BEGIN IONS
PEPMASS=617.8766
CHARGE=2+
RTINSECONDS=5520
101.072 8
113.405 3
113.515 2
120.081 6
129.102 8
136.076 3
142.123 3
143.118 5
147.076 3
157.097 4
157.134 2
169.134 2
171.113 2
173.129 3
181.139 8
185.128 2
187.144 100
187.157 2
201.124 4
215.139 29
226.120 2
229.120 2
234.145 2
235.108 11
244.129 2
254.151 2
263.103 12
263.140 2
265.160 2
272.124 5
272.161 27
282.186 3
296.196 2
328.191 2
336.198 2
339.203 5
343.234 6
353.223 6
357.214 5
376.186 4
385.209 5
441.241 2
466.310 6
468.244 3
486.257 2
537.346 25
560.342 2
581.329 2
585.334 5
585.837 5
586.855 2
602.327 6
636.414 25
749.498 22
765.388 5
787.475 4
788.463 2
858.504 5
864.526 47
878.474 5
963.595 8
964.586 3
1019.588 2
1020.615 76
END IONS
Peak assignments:
- 181.14: y1 +R[Label:13C(6)]
- 282.19: y2 +T
- 353.22: y3 +A
- 466.31: y4 +L
- 537.35: y5 +A
- 636.41: y6 +V
- 749.50: y7 +L
- 864.53: y8 +D
- 963.60: y9 +V
- 1020.62: y10 +G
- 215.14: b2 +TL
- 272.16: b3 +G
- 486.26: b5 +VD
- 265.16: y2-NH3
- 336.20: y3-NH3
- 254.15: b3-H2O
- 468.24: b5-H2O
- 581.33: b6-H2O
- 187.14: a2
- 129.10: int. GV-CO
- 143.12: int. LG-CO
- 157.10: int. GV
- 157.13: int. AL-CO
- 171.11: int. LG
- 185.13: int. AL
- 201.12: int. DL-CO
- 229.12: int. DL
- 272.12: int. GVD
- 357.21: int. ALAT
- 385.21: int. LGVD
Candidate sequences: {"TLGVDLVALATR[Label:13C(6)]": 0.99}
Error: -0.1 ppm
Explained intensity: 77%
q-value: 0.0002
Taxon: Homo sapiens

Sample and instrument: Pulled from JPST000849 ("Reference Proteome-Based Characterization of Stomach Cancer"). This sample is of Homo sapiens origin. The protease here was trypsin. MS2 spectra: HCD, acquired on Q Exactive.